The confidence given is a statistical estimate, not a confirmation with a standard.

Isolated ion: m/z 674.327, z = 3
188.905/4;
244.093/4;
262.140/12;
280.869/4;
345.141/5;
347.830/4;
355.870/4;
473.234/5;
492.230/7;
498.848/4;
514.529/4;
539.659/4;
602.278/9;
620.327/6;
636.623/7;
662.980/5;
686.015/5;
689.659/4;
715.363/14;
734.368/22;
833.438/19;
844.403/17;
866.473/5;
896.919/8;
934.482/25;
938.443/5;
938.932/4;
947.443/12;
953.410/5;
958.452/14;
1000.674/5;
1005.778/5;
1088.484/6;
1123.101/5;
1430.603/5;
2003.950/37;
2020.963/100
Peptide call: KTENEIENETVNKTEDK, almost certain
Formula: C82H137N23O36 | Cleavages seen: 11 of 16 | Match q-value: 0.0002 | Protein match: Conserved oligomeric Golgi complex subunit 8 (COG8, Q04632) | Observed mass: 2019.959 Da | Residues whose order the peaks leave open: K1-N4, T14-E15, D16-K17
Fragment annotation:
262.140 → y2
345.141 → TEN internal
473.234 → b4
492.230 → y4
602.278 → b5
620.327 → y5
715.363 → b6
734.368 → y6
833.438 → y7
844.403 → b7
934.482 → y8
958.452 → b8
2020.963 → precursor

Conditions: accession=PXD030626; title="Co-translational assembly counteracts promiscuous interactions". The sample was prepared from Saccharomyces cerevisiae. Sample conditions: material: affinity pull-down eluate. Proteins were cut into peptides with trypsin. The peptides were measured on Orbitrap Fusion Lumos. Charge deconvolution was applied to those fragments whose charge was readable.